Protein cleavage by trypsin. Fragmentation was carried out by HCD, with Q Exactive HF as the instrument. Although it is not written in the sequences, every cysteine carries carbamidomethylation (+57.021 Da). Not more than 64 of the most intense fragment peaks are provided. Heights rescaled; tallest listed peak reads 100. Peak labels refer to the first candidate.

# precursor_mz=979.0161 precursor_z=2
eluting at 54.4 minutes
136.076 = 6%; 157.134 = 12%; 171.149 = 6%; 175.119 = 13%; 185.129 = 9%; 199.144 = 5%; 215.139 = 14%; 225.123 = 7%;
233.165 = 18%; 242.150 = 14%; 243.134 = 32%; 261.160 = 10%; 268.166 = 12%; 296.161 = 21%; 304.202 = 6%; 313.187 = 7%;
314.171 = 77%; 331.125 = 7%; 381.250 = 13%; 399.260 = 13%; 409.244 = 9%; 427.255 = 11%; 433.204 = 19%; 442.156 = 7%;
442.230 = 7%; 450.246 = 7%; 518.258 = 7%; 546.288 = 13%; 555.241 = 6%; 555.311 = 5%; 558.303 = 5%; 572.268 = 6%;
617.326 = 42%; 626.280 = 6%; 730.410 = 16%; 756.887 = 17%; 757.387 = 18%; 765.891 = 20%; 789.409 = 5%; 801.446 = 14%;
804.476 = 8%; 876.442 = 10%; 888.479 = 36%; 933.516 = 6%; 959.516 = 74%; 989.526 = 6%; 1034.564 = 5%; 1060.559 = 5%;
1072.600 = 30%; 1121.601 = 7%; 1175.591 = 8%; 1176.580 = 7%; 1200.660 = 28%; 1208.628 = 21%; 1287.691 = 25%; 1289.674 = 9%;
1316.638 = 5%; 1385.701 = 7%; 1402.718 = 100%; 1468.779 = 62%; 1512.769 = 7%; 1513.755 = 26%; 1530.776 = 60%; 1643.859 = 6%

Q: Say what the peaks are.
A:
* 175.119 = y1 +R
* 433.204 = y3 +EE
* 546.288 = y4 +L
* 617.326 = y5 +A
* 730.410 = y6 +I
* 801.446 = y7 +A
* 888.479 = y8 +S
* 959.516 = y9 +A
* 1072.600 = y10 +I
* 1200.660 = y11 +Q
* 1287.691 = y12 +S
* 1402.718 = y13 +N(deam)
* 1530.776 = y14 +Q
* 765.891 = y14++
* 1643.859 = y15 +I
* 243.134 = b2 +EL
* 314.171 = b3 +A
* 427.255 = b4 +I
* 555.311 = b5 +Q
* 1385.701 = y13-NH3
* 1512.769 = y14-H2O
* 1513.755 = y14-NH3
* 756.887 = y14-H2O++
* 225.123 = b2-H2O
* 296.161 = b3-H2O
* 409.244 = b4-H2O
* 215.139 = a2
* 399.260 = a4
* 157.134 = int LA-CO
* 185.129 = int LA
* 242.150 = int IQ
* 313.187 = int AIQ
* 331.125 = int QN(deam)S
* 757.387 = y14-H2O++ 13C

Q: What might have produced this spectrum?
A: ELAIQN(deam)SQIASAIALEER (99%)

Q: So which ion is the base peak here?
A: Peak at m/z 1402.718, assigned y13: the last 13 residues (NSQIASAIALEER), charge 1+.